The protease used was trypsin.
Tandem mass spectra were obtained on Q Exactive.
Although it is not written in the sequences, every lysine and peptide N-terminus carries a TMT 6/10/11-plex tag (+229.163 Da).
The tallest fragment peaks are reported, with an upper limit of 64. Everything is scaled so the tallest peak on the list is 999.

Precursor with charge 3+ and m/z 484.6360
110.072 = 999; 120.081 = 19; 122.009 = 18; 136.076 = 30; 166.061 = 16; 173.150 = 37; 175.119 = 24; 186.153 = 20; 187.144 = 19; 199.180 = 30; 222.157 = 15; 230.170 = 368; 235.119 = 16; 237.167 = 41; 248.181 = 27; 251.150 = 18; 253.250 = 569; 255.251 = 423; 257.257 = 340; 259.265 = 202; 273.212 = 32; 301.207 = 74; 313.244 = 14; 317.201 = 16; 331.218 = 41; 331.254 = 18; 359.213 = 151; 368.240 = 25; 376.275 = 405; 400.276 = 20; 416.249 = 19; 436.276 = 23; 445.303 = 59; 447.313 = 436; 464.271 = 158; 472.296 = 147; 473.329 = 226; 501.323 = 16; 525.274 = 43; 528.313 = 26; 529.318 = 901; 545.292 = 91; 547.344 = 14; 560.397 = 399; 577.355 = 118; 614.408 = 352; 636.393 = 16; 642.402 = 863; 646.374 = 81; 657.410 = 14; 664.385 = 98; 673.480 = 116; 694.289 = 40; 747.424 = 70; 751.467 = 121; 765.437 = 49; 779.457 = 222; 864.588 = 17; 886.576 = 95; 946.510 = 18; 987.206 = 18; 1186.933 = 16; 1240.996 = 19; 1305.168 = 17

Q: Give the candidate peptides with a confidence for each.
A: AYLSTITPK
Match confidence: confident, 99%

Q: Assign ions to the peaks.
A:
m/z 376.28: y1
m/z 473.33: y2
m/z 237.17: y2^2
m/z 301.21: b1
m/z 464.27: b2
m/z 577.36: b3
m/z 664.39: b4
m/z 765.44: b5
m/z 646.37: b4-H2O
m/z 747.42: b5-H2O
m/z 273.21: a1
m/z 436.28: a2
m/z 636.39: a4
m/z 136.08: imm Y
m/z 230.17: whole tag